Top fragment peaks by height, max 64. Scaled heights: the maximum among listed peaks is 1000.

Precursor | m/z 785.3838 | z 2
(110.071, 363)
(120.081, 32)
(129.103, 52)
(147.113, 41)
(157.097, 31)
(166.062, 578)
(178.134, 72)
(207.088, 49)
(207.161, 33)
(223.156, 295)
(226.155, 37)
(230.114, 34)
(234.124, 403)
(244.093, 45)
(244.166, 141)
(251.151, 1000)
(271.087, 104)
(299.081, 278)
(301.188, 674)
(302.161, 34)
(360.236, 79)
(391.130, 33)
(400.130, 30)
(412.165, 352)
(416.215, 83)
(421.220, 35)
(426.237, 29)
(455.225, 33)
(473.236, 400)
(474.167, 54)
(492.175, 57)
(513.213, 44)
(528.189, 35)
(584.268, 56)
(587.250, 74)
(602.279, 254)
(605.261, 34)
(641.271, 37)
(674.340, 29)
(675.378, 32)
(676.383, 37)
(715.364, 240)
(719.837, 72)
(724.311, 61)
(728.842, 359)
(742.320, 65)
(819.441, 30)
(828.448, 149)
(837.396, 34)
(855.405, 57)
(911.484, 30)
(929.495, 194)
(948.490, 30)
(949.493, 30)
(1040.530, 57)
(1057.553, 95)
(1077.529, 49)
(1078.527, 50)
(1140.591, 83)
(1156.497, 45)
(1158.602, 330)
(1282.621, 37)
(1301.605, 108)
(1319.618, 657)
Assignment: IHC[Carbamidomethyl]TQ[Deamidated]TLLEGDGPK - very high
Mods: carbamidomethylation on C3 and deamidation on Q5
Elemental formula: C66H108N18O24S
Cleavages seen: 11 of 13
Protein match: Cellular retinoic acid-binding protein 1 (CRABP1, P29762)
Species: Homo sapiens
Order taken from the database: C3-Q5
Fragment matches: 110.071 imm H, 129.103 y1-H2O, 147.113 y1, 223.156 a2, 226.155 y2-H2O, 244.166 y2, 251.151 b2, 301.188 y3, 391.130 C[Carbamidomethyl]TQ[Deamidated] internal, 416.215 y4, 455.225 y5-H2O, 473.236 y5, 492.175 C[Carbamidomethyl]TQ[Deamidated]T internal, 528.189 HC[Carbamidomethyl]TQ[Deamidated] internal, 584.268 y6-H2O, 602.279 y6, 641.271 b5, 715.364 y7, 719.837 y13-H2O++, 724.311 b6-H2O, 728.842 y13++, 742.320 b6, 828.448 y8, 837.396 b7-H2O, 855.405 b7, 911.484 y9-H2O, 929.495 y9, 1040.530 y10-H2O, 1301.605 y12-H2O, 1319.618 y12

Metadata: The material is from Homo sapiens. For digestion, trypsin was used. Tandem mass spectra were obtained by HCD.